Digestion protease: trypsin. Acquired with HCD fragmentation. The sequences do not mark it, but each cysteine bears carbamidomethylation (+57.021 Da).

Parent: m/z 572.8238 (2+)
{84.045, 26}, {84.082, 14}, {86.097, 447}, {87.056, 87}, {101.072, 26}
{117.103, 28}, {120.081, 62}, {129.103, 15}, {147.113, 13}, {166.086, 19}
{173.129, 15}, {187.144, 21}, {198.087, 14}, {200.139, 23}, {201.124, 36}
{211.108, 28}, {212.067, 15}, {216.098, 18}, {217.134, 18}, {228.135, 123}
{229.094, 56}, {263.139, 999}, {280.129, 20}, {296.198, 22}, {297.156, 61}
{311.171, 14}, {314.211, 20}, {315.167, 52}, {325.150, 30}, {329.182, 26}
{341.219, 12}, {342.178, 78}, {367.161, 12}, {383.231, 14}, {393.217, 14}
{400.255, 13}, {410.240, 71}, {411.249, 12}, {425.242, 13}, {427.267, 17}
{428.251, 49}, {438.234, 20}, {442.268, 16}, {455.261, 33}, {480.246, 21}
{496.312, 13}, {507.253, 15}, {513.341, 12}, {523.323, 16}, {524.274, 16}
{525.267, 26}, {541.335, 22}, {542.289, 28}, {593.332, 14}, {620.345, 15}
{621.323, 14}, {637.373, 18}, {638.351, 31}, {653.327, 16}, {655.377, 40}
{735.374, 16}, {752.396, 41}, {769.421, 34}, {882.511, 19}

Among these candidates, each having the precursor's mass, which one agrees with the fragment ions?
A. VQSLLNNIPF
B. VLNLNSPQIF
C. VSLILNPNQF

Option A. Matched b and y ions stand at 9 for A, 1 for B and 1 for C.

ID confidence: 0.99
Fragment assignments:
263.14 → y2
86.10 → imm. L/I
228.14 → b2
87.06 → imm. N
342.18 → internal LNN
410.24 → b4-H2O
120.08 → imm. F
297.16 → b3-H2O
229.09 → internal NN
315.17 → b3
428.25 → b4
752.40 → b7-NH3
655.38 → b6
201.12 → internal SL
769.42 → b7
455.26 → internal LLNN
638.35 → b6-NH3
211.11 → b2-NH3
329.18 → internal QSL
101.07 → imm. Q
84.05 → imm. Q-NH3
200.14 → a2
541.34 → b5
296.20 → internal SLL-H2O
314.21 → internal SLL
166.09 → y1
882.51 → b8
216.10 → internal QS
637.37 → b6-H2O
523.32 → b5-H2O
442.27 → internal QSLL
173.13 → internal SL-CO
311.17 → internal QSL-H2O
198.09 → internal QS-H2O
400.26 → a4
341.22 → internal LLN
513.34 → a5